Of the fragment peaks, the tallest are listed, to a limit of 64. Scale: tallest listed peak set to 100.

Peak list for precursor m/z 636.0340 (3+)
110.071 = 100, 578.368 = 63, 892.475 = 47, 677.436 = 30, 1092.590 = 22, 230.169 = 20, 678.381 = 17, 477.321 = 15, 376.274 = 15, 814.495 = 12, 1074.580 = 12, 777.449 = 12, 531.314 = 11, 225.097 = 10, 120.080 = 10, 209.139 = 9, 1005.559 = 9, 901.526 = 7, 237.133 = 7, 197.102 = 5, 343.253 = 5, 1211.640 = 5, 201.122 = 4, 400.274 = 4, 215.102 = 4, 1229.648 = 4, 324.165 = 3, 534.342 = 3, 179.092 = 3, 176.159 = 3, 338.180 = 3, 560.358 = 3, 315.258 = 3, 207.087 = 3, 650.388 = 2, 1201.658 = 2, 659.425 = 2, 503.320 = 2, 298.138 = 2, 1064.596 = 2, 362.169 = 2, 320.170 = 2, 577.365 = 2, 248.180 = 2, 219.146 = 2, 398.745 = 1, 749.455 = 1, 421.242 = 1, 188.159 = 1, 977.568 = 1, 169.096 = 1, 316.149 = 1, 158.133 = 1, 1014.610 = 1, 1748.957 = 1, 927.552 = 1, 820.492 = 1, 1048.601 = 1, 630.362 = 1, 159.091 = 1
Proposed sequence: (+229.16)-LGMFVDISHVTTK(+229.16) (confidence 99%)
Share of listed intensity explained: 95% | Protein: Dipeptidase (NEMVEDRAFT_v1g171453, A7SK00) | Position in protein: 220-232 | Organism: Nematostella vectensis | Neutral mass: 1905.080 Da
Identified fragments:
110.07: imm(H)
120.08: imm(F)
197.10: SH-CO internal
201.12: IS internal
207.09: SH-H2O internal
209.14: HV-CO internal
215.10: VD internal
225.10: SH internal
230.17: whole tag
237.13: HV internal
298.14: DIS-H2O internal
315.26: a1
316.15: DIS internal
320.17: ISH-H2O internal
324.17: SHV internal
338.18: ISH internal
343.25: b1
362.17: FVD internal
376.27: y1
398.75: y5-H2O 2+
400.27: b2
477.32: y2
503.32: a3
531.31: b3
560.36: y3-H2O
578.37: y3
630.36: parent-NH3 3+
650.39: a4
659.43: y4-H2O
677.44: y4
678.38: b4
749.46: a5
777.45: b5
814.50: y5
892.48: b6
901.53: y6
977.57: a7
1005.56: b7
1014.61: y7
1064.60: a8
1074.58: b8-H2O
1092.59: b8
1201.66: a9
1211.64: b9-H2O
1229.65: b9

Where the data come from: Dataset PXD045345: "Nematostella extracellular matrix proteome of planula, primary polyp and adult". Sampled organism(s): Nematostella vectensis. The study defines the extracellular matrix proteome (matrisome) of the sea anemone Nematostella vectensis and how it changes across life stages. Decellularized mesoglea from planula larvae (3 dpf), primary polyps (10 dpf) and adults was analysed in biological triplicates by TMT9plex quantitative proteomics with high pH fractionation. Sample conditions: material: decellularized mesoglea (extracellular matrix). The digesting enzyme was trypsin. Measurements were performed with Q Exactive as the instrument.